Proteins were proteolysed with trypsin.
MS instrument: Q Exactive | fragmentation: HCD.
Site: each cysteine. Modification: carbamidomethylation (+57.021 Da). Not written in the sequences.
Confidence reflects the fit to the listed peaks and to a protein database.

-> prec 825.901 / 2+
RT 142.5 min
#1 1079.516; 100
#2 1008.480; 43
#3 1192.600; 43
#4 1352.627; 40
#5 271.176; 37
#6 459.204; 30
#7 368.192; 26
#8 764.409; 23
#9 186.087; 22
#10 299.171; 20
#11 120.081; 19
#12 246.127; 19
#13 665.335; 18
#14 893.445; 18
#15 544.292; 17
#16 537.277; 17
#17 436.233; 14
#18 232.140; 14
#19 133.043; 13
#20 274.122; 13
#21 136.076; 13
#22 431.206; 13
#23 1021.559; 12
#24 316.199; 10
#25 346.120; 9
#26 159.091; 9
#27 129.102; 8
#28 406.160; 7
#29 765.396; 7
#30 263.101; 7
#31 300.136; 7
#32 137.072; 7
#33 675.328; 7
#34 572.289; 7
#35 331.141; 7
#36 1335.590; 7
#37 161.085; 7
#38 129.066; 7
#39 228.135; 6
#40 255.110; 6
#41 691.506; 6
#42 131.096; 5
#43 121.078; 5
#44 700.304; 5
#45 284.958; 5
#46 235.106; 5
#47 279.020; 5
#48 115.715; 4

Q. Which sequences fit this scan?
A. AGGLCIADEVQTGFGR
Confidence: 99%
Alternatives: none

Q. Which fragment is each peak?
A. Imm-F 120.081, b2 129.066, Imm-C(cam) 133.043, b3 186.087, internal VQ 228.135, y2 232.140, internal LC-CO 246.127, a4 271.176, internal LC 274.122, b4 299.171, internal GLC 331.141, a5 431.206, y4 436.233, b5 459.204, y5 537.277, a6 544.292, b6 572.289, y6 665.335, y7 764.409, y8 893.445, y9 1008.480, y10 1079.516, y11 1192.600, y12-NH3 1335.590, y12 1352.627

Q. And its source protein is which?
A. alanine--glyoxylate transaminase (LOC112287430, A9RWB7), residues 289 to 304.

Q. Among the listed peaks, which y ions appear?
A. y2, y4, y5, y6, y7, y8, y9, y10, y11 and y12.

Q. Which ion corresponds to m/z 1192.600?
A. Peak m/z 1192.600 -> y11: the last 11 residues (IADEVQTGFGR), charge 1+.

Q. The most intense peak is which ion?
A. Identity of m/z 1079.516: y10 - the last 10 residues (ADEVQTGFGR), charge 1+.